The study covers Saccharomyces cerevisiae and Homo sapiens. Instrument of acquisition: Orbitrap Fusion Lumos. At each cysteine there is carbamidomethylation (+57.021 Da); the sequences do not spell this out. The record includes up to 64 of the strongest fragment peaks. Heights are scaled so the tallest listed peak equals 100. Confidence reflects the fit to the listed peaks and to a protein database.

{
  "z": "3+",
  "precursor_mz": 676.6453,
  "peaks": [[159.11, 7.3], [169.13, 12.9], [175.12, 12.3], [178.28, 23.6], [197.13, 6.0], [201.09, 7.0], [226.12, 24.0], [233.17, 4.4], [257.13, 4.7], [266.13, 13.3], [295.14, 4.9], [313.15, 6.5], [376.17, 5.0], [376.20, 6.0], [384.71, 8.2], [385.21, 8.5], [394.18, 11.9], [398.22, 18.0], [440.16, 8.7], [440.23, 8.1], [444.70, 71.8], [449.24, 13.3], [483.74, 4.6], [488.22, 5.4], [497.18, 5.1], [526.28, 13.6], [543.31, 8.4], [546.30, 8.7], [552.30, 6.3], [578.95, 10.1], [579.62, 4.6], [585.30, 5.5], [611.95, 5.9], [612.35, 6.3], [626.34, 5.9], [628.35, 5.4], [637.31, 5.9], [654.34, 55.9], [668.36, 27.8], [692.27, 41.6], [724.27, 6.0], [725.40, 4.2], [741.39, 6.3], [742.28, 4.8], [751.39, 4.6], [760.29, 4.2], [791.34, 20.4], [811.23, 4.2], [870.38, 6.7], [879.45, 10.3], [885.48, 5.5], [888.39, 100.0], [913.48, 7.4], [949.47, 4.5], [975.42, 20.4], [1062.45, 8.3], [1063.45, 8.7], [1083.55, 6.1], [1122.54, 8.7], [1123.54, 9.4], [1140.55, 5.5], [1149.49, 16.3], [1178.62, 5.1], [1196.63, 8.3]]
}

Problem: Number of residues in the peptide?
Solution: It contains 18 residues.

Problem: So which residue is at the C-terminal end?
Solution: K = lysine.

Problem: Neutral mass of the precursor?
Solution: From (m/z − 1.00728) × 3 we get 2026.914 Da.

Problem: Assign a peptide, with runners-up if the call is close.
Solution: FIHQQPQSSSPVY[Phospho]GSSAK
Estimated confidence: near certain

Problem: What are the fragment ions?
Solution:
PV-CO internal	169.13
PV internal	197.13
QP internal	226.12
a2	233.17
QQ internal	257.13
HQ internal	266.13
PQS-H2O internal	295.14
PQS internal	313.15
b6²⁺	376.20
HQQ internal	394.18
b3	398.22
PVY[Phospho] internal	440.16
b7²⁺	440.23
y8²⁺	444.70
y5	449.24
b8²⁺	483.74
y9²⁺	488.22
PVY[Phospho]G internal	497.18
b4	526.28
a5	626.34
b5-NH3	637.31
b5	654.34
y6	692.27
b6	751.39
y7	791.34
y8-H2O	870.38
b7	879.45
y8	888.39
y9	975.42
y10	1062.45
y10 iso1	1063.45
b10-H2O	1122.54
b10-H2O iso1	1123.54
b10	1140.55
y11	1149.49

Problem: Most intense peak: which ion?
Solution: The peak at m/z 888.39 comes from y8, that is, the last 8 residues (PVYGSSAK), charge 1+.

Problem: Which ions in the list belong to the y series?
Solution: y5, y6, y7, y8, y9, y10 and y11.

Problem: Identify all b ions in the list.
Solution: b3, b4, b5, b6, b7, b8 and b10.